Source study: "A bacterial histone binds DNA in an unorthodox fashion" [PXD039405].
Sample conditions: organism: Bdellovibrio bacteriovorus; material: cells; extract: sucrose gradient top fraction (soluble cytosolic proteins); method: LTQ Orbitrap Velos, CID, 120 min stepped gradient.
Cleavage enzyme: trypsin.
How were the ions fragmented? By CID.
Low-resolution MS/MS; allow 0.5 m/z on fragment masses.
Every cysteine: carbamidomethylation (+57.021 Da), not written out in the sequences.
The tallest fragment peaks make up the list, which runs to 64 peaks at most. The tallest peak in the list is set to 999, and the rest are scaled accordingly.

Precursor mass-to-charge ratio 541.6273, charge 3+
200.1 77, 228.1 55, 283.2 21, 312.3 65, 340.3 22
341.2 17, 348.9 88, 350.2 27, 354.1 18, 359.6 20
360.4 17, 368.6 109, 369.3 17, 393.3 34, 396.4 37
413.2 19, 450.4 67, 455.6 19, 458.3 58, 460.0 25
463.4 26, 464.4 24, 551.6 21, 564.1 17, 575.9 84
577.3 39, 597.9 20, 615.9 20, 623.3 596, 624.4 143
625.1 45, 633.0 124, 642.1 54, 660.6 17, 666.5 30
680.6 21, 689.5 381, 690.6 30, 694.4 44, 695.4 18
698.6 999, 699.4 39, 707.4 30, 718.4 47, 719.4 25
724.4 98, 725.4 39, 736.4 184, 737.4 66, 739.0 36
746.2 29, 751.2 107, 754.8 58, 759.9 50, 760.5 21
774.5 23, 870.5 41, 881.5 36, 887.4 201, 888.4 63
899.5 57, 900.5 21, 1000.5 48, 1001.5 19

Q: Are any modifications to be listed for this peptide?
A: Yes. Modification list: oxidation on M11.

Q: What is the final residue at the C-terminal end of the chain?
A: K = lysine.

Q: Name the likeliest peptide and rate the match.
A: NLIHVFYLTEM(ox)VK [99%]

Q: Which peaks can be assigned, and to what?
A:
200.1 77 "a2", 228.1 55 "none", 283.2 21 "none", 312.3 65 "none", 340.3 22 "none"
341.2 17 "none", 348.9 88 "none", 350.2 27 "none", 354.1 18 "none", 359.6 20 "none"
360.4 17 "none", 368.6 109 "y6²⁺", 369.3 17 "none", 393.3 34 "y3", 396.4 37 "none"
413.2 19 "none", 450.4 67 "none", 455.6 19 "none", 458.3 58 "none", 460.0 25 "none"
463.4 26 "none", 464.4 24 "none", 551.6 21 "none", 564.1 17 "none", 575.9 84 "none"
577.3 39 "b5", 597.9 20 "none", 615.9 20 "none", 623.3 596 "y5", 624.4 143 "y5 isotope"
625.1 45 "none", 633.0 124 "y10-H2O²⁺", 642.1 54 "none", 660.6 17 "none", 666.5 30 "none"
680.6 21 "none", 689.5 381 "b11²⁺", 690.6 30 "none", 694.4 44 "none", 695.4 18 "none"
698.6 999 "y11²⁺", 699.4 39 "none", 707.4 30 "b6-NH3", 718.4 47 "y6-H2O", 719.4 25 "none"
724.4 98 "b6", 725.4 39 "b6 isotope", 736.4 184 "y6", 737.4 66 "y6 isotope", 739.0 36 "b12²⁺"
746.2 29 "none", 751.2 107 "none", 754.8 58 "none", 759.9 50 "none", 760.5 21 "none"
774.5 23 "none", 870.5 41 "none", 881.5 36 "y7-H2O", 887.4 201 "b7", 888.4 63 "b7 isotope"
899.5 57 "y7", 900.5 21 "y7 isotope", 1000.5 48 "b8", 1001.5 19 "b8 isotope"

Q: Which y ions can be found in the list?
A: y3, y5, y6, y7 and y11.